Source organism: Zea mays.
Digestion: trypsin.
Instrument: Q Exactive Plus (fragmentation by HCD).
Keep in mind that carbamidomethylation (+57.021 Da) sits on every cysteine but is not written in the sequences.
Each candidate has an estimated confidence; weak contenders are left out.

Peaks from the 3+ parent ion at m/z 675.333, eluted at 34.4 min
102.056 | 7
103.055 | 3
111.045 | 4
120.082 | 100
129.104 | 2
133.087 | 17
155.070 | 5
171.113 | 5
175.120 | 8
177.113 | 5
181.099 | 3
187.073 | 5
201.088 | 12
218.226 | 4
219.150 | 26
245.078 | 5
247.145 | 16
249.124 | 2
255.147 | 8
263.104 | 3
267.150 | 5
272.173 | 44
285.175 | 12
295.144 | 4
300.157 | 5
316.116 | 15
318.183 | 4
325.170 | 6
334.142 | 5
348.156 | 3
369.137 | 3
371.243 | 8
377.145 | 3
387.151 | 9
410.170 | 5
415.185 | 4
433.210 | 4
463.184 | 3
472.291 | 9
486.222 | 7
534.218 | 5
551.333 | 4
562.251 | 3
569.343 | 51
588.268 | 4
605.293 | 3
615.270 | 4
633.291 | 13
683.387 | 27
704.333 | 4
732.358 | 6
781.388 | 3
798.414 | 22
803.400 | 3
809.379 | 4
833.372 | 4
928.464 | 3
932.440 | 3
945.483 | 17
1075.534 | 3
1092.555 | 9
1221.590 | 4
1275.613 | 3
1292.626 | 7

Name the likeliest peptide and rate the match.
VFADEAVAEFFDNPTVPR
Match probability: 0.99

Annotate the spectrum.
175.120 y1, 272.173 y2, 371.243 y3, 472.291 y4, 569.343 y5, 285.175 y5(2+), 683.387 y6, 798.414 y7, 945.483 y8, 1092.555 y9, 1221.590 y10, 1292.626 y11, 247.145 b2, 318.183 b3, 433.210 b4, 562.251 b5, 633.291 b6, 732.358 b7, 803.400 b8, 932.440 b9, 255.147 y2-17, 551.333 y5-18, 781.388 y7-17, 928.464 y8-17, 1075.534 y9-17, 1275.613 y11-17, 219.150 a2, 605.293 a6, 171.113 AV internal, 187.073 AD internal, 201.088 EA internal, 245.078 DE internal, 263.104 FD internal, 267.150 FF-28 internal, 295.144 FF internal, 300.157 EAV internal, 316.116 ADE internal, 334.142 FAD internal, 348.156 AEF internal, 377.145 FDN internal, 387.151 ADEA internal, 410.170 FFD internal, 415.185 DEAV internal, 463.184 FADE internal, 102.056 imm(E), 120.082 imm(F)

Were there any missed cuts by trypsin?
Missed sites: 0.

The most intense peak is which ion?
The ion imm(F) accounts for m/z 120.082: the immonium ion of phenylalanine.

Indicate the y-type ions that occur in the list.
y1, y2, y3, y4, y5, y6, y7, y8, y9, y10 and y11.